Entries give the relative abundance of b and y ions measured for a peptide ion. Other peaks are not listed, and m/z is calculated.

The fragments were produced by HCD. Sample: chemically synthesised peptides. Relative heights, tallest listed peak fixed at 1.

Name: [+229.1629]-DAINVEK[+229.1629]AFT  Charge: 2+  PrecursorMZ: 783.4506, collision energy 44
<peaks>
x 345.20; relInt 1.000; label b1
x 416.23; relInt 0.730; label b2
x 529.32; relInt 0.280; label b3
x 614.87; relInt 0.090; label b7++
x 643.36; relInt 0.420; label b4
x 650.39; relInt 0.030; label b8++
x 695.43; relInt 0.060; label y4
x 742.43; relInt 0.130; label b5
x 824.47; relInt 0.030; label y5
x 871.47; relInt 0.120; label b6
x 923.54; relInt 0.010; label y6
x 1037.58; relInt 0.020; label y7
</peaks>

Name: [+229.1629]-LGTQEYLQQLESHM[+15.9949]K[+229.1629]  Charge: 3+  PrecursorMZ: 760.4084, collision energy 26
<peaks>
x 330.69; relInt 0.470; label y3++
x 343.25; relInt 0.220; label b1
x 374.20; relInt 0.660; label y4++
x 376.28; relInt 0.600; label y1
x 400.28; relInt 0.050; label b2
x 438.73; relInt 0.260; label y5++
x 495.27; relInt 0.270; label y6++
x 501.32; relInt 0.090; label b3
x 523.31; relInt 0.590; label y2
x 559.30; relInt 0.230; label y7++
x 623.33; relInt 0.200; label y8++
x 629.38; relInt 0.160; label b4
x 660.37; relInt 0.470; label y3
x 679.87; relInt 0.100; label y9++
x 747.40; relInt 0.680; label y4
x 758.42; relInt 0.850; label b5
x 761.40; relInt 0.440; label y10++
x 825.92; relInt 0.030; label y11++
x 876.44; relInt 0.650; label y5
x 878.96; relInt 0.300; label b13++
x 921.49; relInt 1.000; label b6
x 940.47; relInt 0.020; label y13++
x 952.47; relInt 0.250; label b14++
x 968.99; relInt 0.130; label y14++
x 989.53; relInt 0.330; label y6
x 1034.57; relInt 0.780; label b7
x 1117.59; relInt 0.190; label y7
x 1162.63; relInt 0.450; label b8
x 1245.65; relInt 0.080; label y8
x 1290.69; relInt 0.220; label b9
x 1403.77; relInt 0.120; label b10
x 1532.82; relInt 0.170; label b11
x 1619.85; relInt 0.110; label b12
</peaks>

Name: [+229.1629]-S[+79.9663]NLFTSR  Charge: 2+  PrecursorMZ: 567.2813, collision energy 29
<peaks>
x 175.12; relInt 0.830; label y1
x 262.15; relInt 0.390; label y2
x 363.20; relInt 0.640; label y3
x 397.17; relInt 0.630; label b1
x 510.27; relInt 1.000; label y4
x 511.21; relInt 0.060; label b2
x 623.35; relInt 0.260; label y5
x 624.30; relInt 0.660; label b3
x 737.39; relInt 0.700; label y6
x 771.36; relInt 0.460; label b4
</peaks>

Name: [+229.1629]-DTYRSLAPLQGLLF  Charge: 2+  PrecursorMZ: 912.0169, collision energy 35
<peaks>
x 166.09; relInt 0.040; label y1
x 279.17; relInt 0.110; label y2
x 345.20; relInt 0.110; label b1
x 446.24; relInt 0.030; label b2
x 518.78; relInt 0.090; label b7++
x 567.31; relInt 0.110; label b8++
x 609.31; relInt 0.010; label b3
x 623.85; relInt 0.090; label b9++
x 687.88; relInt 0.420; label b10++
x 716.39; relInt 1.000; label b11++
x 765.41; relInt 0.040; label b4
x 772.94; relInt 0.490; label b12++
x 787.47; relInt 0.020; label y7
x 829.48; relInt 0.160; label b13++
x 852.44; relInt 0.020; label b5
x 965.53; relInt 0.040; label b6
x 1036.56; relInt 0.130; label b7
x 1246.70; relInt 0.050; label b9
x 1374.76; relInt 0.030; label b10
x 1431.78; relInt 0.060; label b11
x 1478.84; relInt 0.030; label y13
x 1544.86; relInt 0.020; label b12
</peaks>

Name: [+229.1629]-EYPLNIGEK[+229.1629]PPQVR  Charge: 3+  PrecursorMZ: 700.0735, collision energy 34
<peaks>
x 359.21; relInt 0.567; label b1
x 477.31; relInt 0.514; label y6++
x 499.30; relInt 0.108; label y4
x 522.28; relInt 0.824; label b2
x 570.34; relInt 0.216; label y8++
x 596.35; relInt 0.824; label y5
x 683.90; relInt 0.122; label y10++
x 732.41; relInt 0.284; label b4
x 740.45; relInt 0.068; label y11++
x 751.93; relInt 1.000; label b9++
x 788.97; relInt 0.878; label y12++
x 846.46; relInt 0.446; label b5
x 870.50; relInt 0.324; label y13++
x 913.02; relInt 0.189; label b12++
x 953.61; relInt 0.095; label y6
x 959.54; relInt 0.135; label b6
x 962.55; relInt 0.406; label b13++
x 1139.67; relInt 0.257; label y8
x 1145.60; relInt 0.122; label b8
</peaks>

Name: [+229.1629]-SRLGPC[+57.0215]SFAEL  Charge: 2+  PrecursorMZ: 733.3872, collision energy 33
<peaks>
x 132.10; relInt 0.030; label y1
x 261.14; relInt 0.030; label y2
x 317.20; relInt 0.020; label b1
x 332.18; relInt 0.020; label y3
x 370.73; relInt 0.020; label b5++
x 450.75; relInt 0.070; label b6++
x 473.30; relInt 0.040; label b2
x 494.27; relInt 0.100; label b7++
x 567.80; relInt 0.340; label b8++
x 586.39; relInt 0.020; label b3
x 603.32; relInt 0.460; label b9++
x 643.41; relInt 0.030; label b4
x 667.84; relInt 1.000; label b10++
x 823.37; relInt 0.010; label y7
x 900.49; relInt 0.010; label b6
x 1134.59; relInt 0.040; label b8
x 1149.57; relInt 0.010; label y10
x 1205.63; relInt 0.060; label b9
x 1334.67; relInt 0.020; label b10
</peaks>

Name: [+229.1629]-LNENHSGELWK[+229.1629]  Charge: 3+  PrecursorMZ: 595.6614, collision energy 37
<peaks>
x 343.25; relInt 0.090; label b1
x 376.28; relInt 0.530; label y1
x 419.22; relInt 0.280; label b5++
x 457.30; relInt 0.110; label b2
x 462.74; relInt 0.190; label b6++
x 491.25; relInt 0.140; label b7++
x 543.30; relInt 0.030; label y7++
x 555.77; relInt 0.350; label b8++
x 562.36; relInt 0.730; label y2
x 612.31; relInt 0.050; label b9++
x 675.44; relInt 0.330; label y3
x 700.38; relInt 1.000; label b4
x 705.35; relInt 0.010; label b10++
x 804.48; relInt 0.100; label y4
x 837.44; relInt 0.060; label b5
x 861.50; relInt 0.370; label y5
x 948.54; relInt 0.280; label y6
x 1085.59; relInt 0.020; label y7
x 1110.54; relInt 0.030; label b8
</peaks>

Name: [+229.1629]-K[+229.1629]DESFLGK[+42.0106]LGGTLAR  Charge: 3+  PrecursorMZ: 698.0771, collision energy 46
<peaks>
x 175.12; relInt 0.880; label y1
x 246.16; relInt 0.120; label y2
x 294.22; relInt 0.080; label b1++
x 351.73; relInt 1.000; label b2++
x 359.24; relInt 0.050; label y3
x 416.25; relInt 0.660; label b3++
x 459.77; relInt 0.510; label b4++
x 517.31; relInt 0.100; label y5
x 533.30; relInt 0.360; label b5++
x 574.33; relInt 0.640; label y6
x 587.43; relInt 0.110; label b1
x 589.84; relInt 0.220; label b6++
x 618.36; relInt 0.250; label b7++
x 687.41; relInt 0.500; label y7
x 702.46; relInt 0.250; label b2
x 703.41; relInt 0.290; label b8++
x 831.50; relInt 0.080; label b3
x 857.52; relInt 0.100; label y8
x 914.54; relInt 0.510; label y9
x 918.53; relInt 0.130; label b4
x 1027.63; relInt 0.150; label y10
x 1065.60; relInt 0.120; label b5
x 1235.70; relInt 0.090; label b7
x 1261.73; relInt 0.070; label y12
x 1390.77; relInt 0.080; label y13
</peaks>

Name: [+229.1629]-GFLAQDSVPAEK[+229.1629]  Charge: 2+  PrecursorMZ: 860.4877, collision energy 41
<peaks>
x 287.19; relInt 0.440; label b1
x 376.28; relInt 0.420; label y1
x 434.26; relInt 0.750; label b2
x 505.32; relInt 0.190; label y2
x 547.34; relInt 0.570; label b3
x 576.36; relInt 0.100; label y3
x 618.38; relInt 0.370; label b4
x 673.41; relInt 1.000; label y4
x 746.44; relInt 0.160; label b5
x 772.48; relInt 0.060; label y5
x 859.51; relInt 0.090; label y6
x 861.47; relInt 0.690; label b6
x 948.50; relInt 0.350; label b7
x 974.54; relInt 0.040; label y7
x 1047.57; relInt 0.080; label b8
x 1102.59; relInt 0.010; label y8
x 1173.63; relInt 0.020; label y9
</peaks>

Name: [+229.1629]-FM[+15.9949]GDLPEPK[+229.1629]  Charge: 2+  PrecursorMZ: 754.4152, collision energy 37
<peaks>
x 376.28; relInt 0.070; label y1
x 377.24; relInt 0.180; label b1
x 473.33; relInt 1.000; label y2
x 524.27; relInt 0.030; label b2
x 602.37; relInt 0.040; label y3
x 696.32; relInt 0.160; label b4
x 699.42; relInt 0.410; label y4
x 809.41; relInt 0.070; label b5
x 812.51; relInt 0.220; label y5
x 927.53; relInt 0.020; label y6
x 984.56; relInt 0.050; label y7
x 1035.50; relInt 0.050; label b7
</peaks>

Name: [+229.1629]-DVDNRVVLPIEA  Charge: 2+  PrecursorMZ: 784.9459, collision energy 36
<peaks>
x 219.10; relInt 0.062; label y2
x 332.18; relInt 0.062; label y3
x 345.20; relInt 0.375; label b1
x 429.23; relInt 0.344; label y4
x 444.27; relInt 0.125; label b2
x 464.76; relInt 0.156; label b6++
x 514.29; relInt 0.438; label b7++
x 542.32; relInt 0.094; label y5
x 559.29; relInt 1.000; label b3
x 570.83; relInt 0.500; label b8++
x 619.36; relInt 0.594; label b9++
x 673.34; relInt 0.031; label b4
x 675.90; relInt 0.344; label b10++
x 740.42; relInt 0.406; label b11++
x 829.44; relInt 0.031; label b5
x 928.50; relInt 0.031; label b6
x 1010.60; relInt 0.500; label y9
x 1027.57; relInt 0.094; label b7
x 1140.66; relInt 0.156; label b8
x 1224.69; relInt 0.094; label y11
</peaks>